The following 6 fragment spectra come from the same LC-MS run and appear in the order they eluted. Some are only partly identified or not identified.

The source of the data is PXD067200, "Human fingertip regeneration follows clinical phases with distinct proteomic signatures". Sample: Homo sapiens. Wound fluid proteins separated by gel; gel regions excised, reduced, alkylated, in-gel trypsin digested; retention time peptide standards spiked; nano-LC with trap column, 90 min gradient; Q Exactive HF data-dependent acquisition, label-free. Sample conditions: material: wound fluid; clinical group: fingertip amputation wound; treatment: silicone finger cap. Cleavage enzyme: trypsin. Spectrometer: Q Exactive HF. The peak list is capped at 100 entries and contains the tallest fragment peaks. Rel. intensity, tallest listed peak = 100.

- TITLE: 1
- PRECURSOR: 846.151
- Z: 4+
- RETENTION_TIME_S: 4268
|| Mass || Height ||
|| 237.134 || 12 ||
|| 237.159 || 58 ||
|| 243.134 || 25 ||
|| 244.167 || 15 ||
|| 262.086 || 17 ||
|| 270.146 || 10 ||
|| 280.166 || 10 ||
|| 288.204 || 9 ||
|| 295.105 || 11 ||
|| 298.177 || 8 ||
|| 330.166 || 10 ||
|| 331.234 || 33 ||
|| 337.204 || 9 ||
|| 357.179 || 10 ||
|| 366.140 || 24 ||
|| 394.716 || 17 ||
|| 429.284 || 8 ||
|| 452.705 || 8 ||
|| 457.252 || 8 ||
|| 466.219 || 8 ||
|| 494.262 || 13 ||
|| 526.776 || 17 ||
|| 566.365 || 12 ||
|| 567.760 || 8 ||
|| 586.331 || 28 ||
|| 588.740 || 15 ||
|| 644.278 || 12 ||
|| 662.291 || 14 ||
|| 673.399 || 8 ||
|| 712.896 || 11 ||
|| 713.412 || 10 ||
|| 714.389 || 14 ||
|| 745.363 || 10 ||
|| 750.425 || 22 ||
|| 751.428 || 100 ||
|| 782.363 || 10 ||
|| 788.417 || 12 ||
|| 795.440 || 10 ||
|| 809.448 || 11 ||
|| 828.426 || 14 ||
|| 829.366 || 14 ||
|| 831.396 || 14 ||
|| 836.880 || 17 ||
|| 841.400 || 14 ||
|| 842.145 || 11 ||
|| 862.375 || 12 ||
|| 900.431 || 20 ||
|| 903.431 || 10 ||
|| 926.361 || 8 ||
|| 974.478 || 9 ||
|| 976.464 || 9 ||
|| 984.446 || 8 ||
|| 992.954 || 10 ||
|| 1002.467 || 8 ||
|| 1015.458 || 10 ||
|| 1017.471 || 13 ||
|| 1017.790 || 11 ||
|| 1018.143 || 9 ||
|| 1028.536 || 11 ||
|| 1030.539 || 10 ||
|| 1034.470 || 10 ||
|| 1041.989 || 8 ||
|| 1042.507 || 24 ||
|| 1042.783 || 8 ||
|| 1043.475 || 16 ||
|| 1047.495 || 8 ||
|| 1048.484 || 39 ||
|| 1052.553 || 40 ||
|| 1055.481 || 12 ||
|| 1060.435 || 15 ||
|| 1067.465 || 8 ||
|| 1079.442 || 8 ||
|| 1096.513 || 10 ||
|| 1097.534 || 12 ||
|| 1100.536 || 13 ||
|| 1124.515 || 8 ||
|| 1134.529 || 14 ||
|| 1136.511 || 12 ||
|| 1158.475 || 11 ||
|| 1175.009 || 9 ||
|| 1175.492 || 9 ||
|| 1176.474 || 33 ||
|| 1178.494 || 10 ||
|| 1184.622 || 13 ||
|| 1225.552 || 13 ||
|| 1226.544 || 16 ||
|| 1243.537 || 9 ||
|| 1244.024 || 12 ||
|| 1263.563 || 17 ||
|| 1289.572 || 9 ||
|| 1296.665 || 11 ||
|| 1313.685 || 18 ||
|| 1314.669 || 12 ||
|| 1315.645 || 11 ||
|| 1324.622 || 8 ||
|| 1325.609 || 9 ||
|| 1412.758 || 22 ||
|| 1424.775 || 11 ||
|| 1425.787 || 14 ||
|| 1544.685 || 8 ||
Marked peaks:
y3 331.23
y6 673.40
y6++ 337.20
y7 788.42
y7++ 394.72
y9 974.48
y10 1134.53
y10++ 567.76
y11 1263.56
y13++ 745.36
y15++ 831.40
y20++ 1175.01
y21++ 1243.54
y21+++ 829.37
y22+++ 862.38
y25+++ 976.46
y27+++ 1048.48
b26+++ 1017.79
b27+++ 1055.48
Peptide: (+26.02)-LVTDLTKVHTEC(+57.02)C(+57.02)HGDLLEC(+57.02)ADDRADLAK
Chance of being right: 60%
Measured neutral mass: 3380.575 Da

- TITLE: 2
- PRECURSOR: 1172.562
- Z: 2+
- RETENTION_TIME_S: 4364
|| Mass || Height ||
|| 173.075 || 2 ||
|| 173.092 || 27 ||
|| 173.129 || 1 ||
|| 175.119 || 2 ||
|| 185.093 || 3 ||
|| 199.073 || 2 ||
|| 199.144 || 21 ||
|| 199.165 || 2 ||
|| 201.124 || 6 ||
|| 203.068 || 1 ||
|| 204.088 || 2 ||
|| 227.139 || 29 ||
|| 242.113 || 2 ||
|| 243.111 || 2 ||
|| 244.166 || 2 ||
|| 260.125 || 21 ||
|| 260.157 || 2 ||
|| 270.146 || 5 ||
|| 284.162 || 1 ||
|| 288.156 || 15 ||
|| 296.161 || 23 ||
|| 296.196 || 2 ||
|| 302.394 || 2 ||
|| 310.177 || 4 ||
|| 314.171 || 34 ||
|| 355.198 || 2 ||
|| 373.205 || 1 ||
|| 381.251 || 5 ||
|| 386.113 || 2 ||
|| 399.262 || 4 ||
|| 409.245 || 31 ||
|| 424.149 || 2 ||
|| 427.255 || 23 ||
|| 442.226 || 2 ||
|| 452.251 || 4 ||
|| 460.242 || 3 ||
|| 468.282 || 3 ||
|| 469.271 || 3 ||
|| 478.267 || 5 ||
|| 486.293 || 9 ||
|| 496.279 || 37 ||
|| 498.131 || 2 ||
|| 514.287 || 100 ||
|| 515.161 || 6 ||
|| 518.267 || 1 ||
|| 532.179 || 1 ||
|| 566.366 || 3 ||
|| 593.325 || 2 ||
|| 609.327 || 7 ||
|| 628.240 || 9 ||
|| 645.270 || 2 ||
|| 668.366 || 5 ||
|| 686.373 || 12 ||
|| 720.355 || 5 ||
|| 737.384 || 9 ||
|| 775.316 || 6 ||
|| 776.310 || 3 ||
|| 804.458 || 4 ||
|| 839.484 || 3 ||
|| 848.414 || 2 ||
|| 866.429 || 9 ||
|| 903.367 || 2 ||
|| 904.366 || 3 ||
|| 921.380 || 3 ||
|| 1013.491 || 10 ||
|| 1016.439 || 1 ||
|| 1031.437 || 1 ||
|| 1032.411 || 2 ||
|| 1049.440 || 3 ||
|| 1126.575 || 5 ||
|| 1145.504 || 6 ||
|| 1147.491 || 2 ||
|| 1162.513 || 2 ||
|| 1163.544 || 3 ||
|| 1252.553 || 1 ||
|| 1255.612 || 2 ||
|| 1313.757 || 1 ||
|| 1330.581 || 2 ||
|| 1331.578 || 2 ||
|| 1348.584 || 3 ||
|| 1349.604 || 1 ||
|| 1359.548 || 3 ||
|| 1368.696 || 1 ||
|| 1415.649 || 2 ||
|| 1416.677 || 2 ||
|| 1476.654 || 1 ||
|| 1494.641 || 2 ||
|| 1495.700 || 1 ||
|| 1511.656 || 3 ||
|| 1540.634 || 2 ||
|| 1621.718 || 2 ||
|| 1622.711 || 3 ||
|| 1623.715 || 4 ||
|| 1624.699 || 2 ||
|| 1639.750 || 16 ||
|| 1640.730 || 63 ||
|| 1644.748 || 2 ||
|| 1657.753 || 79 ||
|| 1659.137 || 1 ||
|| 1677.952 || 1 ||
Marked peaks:
b2 243.11
b4 532.18
b5 645.27
b7 921.38
b8 1049.44
b9 1162.51
b11 1348.58
b12 1511.66
b13 1639.75
b3-NH3 386.11
b4-NH3 515.16
b5-NH3 628.24
b6-NH3 775.32
b7-H2O 903.37
b7-NH3 904.37
b8-H2O 1031.44
b8-NH3 1032.41
b9-NH3 1145.50
b11-H2O 1330.58
b11-NH3 1331.58
b12-NH3 1494.64
b13-NH3 1622.71
b13-NH3 isotope 1623.72
Peptide: QNC(+57.02)ELFEQLGEYKFQNALL
Chance of being right: 90%
Measured neutral mass: 2343.109 Da

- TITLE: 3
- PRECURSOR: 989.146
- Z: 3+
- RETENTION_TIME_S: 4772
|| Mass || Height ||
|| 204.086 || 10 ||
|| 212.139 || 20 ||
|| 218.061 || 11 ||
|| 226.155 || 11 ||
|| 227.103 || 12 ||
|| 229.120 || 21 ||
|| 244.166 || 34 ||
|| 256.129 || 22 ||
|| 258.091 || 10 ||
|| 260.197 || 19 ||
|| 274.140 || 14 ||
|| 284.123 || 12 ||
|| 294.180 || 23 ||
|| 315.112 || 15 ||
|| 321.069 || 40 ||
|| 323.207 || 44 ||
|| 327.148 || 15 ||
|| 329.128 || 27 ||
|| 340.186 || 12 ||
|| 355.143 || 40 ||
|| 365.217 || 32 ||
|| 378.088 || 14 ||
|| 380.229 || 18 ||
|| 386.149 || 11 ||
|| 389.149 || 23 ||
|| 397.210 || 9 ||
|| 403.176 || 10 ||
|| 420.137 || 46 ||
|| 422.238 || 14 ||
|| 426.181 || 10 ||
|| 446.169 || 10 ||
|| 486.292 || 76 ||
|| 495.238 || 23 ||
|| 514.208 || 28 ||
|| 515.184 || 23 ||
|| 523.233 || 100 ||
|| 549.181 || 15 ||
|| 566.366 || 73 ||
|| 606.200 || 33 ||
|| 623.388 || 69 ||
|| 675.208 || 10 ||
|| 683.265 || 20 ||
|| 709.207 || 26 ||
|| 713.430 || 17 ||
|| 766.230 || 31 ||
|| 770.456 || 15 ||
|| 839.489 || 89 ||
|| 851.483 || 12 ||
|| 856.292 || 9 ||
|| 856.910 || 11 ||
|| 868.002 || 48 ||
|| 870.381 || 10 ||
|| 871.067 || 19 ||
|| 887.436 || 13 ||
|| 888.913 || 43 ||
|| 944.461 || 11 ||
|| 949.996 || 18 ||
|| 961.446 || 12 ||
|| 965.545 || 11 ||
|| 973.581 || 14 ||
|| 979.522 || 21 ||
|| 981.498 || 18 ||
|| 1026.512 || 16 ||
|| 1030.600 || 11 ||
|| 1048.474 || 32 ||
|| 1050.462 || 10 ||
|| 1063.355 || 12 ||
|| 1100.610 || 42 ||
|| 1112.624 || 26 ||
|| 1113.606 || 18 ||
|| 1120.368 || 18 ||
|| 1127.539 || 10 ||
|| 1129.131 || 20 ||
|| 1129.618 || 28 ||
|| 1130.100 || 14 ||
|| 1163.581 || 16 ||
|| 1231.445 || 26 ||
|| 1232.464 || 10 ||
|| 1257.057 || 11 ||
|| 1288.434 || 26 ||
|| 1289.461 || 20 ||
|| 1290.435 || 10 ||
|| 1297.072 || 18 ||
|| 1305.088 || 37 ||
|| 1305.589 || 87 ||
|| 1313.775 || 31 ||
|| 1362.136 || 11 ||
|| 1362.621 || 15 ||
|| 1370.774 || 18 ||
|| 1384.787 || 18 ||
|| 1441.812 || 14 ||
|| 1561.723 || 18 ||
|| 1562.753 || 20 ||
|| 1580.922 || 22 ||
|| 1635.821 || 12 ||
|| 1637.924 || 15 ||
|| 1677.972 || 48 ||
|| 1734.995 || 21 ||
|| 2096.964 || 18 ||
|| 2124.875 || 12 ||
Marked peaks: no ion series assigned
Peptide: no peptide assigned
Measured neutral mass: 2964.416 Da

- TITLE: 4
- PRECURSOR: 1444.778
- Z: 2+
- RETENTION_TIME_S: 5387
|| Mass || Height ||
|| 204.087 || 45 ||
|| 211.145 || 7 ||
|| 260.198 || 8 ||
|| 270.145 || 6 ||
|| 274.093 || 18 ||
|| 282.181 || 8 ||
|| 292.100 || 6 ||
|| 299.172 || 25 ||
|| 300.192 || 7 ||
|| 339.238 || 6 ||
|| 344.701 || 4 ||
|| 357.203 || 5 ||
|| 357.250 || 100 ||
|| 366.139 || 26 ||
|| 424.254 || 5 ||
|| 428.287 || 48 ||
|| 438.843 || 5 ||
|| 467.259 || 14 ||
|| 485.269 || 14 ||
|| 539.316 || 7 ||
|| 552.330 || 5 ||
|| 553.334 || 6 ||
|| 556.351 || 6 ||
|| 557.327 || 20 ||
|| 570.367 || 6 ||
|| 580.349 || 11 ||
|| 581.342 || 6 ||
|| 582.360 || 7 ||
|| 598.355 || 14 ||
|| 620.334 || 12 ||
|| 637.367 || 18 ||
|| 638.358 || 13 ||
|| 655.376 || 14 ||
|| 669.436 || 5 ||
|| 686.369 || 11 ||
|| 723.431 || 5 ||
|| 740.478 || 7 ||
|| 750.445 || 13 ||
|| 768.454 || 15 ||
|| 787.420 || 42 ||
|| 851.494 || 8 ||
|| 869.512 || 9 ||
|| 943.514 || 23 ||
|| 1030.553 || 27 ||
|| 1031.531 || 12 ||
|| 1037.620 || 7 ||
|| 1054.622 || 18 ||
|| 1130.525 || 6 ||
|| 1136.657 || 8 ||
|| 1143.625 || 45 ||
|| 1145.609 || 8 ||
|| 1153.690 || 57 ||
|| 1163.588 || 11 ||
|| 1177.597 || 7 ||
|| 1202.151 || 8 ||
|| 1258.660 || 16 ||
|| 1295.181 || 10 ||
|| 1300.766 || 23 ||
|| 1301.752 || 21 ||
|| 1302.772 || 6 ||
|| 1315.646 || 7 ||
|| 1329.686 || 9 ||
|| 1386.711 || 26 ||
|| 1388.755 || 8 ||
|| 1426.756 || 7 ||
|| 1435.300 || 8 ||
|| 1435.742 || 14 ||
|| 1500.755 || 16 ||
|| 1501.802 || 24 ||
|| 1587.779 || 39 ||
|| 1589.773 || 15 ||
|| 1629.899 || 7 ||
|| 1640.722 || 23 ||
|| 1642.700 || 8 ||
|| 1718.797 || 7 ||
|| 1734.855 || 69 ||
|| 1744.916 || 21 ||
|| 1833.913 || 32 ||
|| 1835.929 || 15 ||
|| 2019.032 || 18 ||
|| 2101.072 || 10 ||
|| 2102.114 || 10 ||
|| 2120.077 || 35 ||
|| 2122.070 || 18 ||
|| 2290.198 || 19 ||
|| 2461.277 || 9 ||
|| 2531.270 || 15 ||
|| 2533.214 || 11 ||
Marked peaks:
y2 260.20
y3 357.25
y4 428.29
y5 557.33
y6 686.37
y7 787.42
y9 943.51
y10 1030.55
y11 1143.63
y12 1258.66
y13 1329.69
y14 1386.71
y15 1500.76
y16 1587.78
y17 1734.86
y18 1833.91
y25++ 1295.18
b3 300.19
b5 485.27
b6 598.36
b7 655.38
b8 768.45
b9 869.51
b12 1301.75
b13 1388.76
b21 2102.11
b24 2461.28
y3-H2O 339.24
y5-H2O 539.32
b3-H2O 282.18
b5-H2O 467.26
b6-H2O 580.35
b7-H2O 637.37
b7-NH3 638.36
b8-H2O 750.45
b9-H2O 851.49
b11-H2O 1136.66
prec-H2O++ 1435.74
internal PL 211.15
internal LGQ 299.17
Peptide: SVLGQLGITK(+58.01)VFSNGADLSGVTEEAPLK
Chance of being right: 75%
Measured neutral mass: 2887.541 Da

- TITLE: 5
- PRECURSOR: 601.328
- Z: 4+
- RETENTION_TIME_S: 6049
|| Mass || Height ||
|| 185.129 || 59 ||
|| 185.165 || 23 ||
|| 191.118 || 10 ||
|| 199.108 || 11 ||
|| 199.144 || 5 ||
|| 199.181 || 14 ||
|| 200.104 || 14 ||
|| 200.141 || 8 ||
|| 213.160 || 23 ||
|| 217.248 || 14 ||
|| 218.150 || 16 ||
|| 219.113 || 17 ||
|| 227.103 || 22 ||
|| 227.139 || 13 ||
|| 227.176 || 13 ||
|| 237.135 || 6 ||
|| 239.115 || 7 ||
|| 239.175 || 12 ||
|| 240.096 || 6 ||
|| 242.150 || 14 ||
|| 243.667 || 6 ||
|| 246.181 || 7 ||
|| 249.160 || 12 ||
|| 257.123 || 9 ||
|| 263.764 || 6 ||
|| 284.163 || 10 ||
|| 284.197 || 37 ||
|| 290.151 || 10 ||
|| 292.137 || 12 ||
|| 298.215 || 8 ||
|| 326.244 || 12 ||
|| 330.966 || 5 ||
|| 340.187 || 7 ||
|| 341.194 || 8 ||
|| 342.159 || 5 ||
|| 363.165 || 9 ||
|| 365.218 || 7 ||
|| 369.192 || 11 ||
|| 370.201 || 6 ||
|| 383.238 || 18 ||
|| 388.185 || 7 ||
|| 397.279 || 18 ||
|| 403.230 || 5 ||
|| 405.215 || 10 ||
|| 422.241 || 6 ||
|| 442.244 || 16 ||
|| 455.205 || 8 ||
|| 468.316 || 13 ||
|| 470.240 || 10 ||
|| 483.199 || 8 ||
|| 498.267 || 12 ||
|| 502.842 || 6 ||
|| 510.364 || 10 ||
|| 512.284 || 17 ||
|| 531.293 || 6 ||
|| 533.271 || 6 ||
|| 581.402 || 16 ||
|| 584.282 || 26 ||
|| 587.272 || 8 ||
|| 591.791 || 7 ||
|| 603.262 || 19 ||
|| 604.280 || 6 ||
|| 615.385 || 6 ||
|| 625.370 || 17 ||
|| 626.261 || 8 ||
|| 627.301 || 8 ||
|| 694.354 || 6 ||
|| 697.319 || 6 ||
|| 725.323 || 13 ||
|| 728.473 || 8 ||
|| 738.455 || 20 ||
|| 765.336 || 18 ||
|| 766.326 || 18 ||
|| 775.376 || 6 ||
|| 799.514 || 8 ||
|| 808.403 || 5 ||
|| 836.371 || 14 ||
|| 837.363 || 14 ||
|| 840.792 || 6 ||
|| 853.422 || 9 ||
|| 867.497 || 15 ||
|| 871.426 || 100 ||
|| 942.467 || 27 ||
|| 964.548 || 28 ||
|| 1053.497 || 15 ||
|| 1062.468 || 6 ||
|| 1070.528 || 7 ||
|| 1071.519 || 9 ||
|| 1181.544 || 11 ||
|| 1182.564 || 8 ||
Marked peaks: no ion series assigned
Peptide: none found
Measured neutral mass: 2401.283 Da

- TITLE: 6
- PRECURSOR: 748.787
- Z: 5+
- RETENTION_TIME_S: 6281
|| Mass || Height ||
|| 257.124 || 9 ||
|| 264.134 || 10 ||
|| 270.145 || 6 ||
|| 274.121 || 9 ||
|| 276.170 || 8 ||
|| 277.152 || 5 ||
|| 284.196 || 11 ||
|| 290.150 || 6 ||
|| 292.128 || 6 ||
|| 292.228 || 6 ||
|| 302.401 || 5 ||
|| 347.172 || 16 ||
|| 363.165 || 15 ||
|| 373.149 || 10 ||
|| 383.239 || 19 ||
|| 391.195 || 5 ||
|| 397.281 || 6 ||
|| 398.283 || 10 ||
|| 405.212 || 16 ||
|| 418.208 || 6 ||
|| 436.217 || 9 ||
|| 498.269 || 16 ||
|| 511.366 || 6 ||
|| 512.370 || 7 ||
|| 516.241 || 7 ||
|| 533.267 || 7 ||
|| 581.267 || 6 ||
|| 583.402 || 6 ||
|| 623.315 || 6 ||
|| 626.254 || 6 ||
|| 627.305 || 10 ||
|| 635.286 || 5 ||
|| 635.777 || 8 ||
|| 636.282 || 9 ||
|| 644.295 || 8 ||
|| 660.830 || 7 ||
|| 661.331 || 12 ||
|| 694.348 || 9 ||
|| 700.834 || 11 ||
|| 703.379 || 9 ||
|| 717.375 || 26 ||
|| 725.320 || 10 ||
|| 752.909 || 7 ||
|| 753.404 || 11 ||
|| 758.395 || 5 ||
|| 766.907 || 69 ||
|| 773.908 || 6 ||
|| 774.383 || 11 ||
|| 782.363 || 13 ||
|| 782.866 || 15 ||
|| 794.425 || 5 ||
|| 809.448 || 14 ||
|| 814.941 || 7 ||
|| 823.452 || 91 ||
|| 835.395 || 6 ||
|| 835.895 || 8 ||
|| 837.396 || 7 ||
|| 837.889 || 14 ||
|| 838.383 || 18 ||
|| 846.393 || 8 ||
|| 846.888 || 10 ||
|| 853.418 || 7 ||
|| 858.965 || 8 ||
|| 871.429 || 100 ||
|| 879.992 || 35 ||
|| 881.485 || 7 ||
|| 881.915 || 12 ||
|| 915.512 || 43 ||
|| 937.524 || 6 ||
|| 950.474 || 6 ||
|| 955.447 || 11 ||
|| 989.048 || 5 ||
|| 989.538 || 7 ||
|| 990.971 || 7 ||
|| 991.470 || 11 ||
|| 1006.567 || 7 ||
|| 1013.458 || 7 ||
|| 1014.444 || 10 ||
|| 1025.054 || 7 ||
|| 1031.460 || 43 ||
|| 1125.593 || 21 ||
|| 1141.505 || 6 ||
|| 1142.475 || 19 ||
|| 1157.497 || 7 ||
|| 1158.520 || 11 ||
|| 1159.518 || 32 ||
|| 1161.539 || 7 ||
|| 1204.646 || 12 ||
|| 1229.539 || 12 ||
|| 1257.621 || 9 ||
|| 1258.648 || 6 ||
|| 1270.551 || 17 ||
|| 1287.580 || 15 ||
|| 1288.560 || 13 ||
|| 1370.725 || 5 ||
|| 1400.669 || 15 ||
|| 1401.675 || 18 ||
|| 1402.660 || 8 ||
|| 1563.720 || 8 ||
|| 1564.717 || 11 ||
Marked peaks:
y3 383.24
y4 498.27
y5 627.31
y6 774.38
y7 871.43
y7++ 436.22
y8 1031.46
y8++ 516.24
y9 1159.52
y10 1287.58
y10++ 644.30
y11 1400.67
y11++ 700.83
y12 1563.72
y12++ 782.36
y13++ 846.39
y14++ 881.92
y15++ 955.45
y16++ 990.97
b2 276.17
b3 391.20
b11++ 661.33
b17++ 989.54
b18++ 1025.05
y7-H2O 853.42
y8-H2O 1013.46
y8-NH3 1014.44
y9-H2O 1141.51
y9-NH3 1142.48
y10-NH3 1270.55
y10-H2O++ 635.29
y10-NH3++ 635.78
y13-H2O++ 837.40
y13-NH3++ 837.89
b13-H2O++ 758.40
b14-H2O++ 814.94
internal ALV 284.20
internal AFA 290.15
internal FAQ 347.17
internal AQY 363.17
internal ALVL 397.28
internal QYL 405.21
internal AFAQ 418.21
internal PFEDH 626.25
internal PFEDHV 725.32
y10-NH3++ isotope 636.28
y12++ isotope 782.87
y13-NH3++ isotope 838.38
y13++ isotope 846.89
y16++ isotope 991.47
y11 isotope 1401.68
y12 isotope 1564.72
Peptide: FKDLGEENFK(+42.01)ALVLIAFAQYLQQC(+57.02)PFEDHVK
Chance of being right: 65%
Lower-ranked matches: FK(+42.01)DLGEENFKALVLIAFAQYLQQC(+57.02)PFEDHVK (confidence 20%)
Measured neutral mass: 3738.899 Da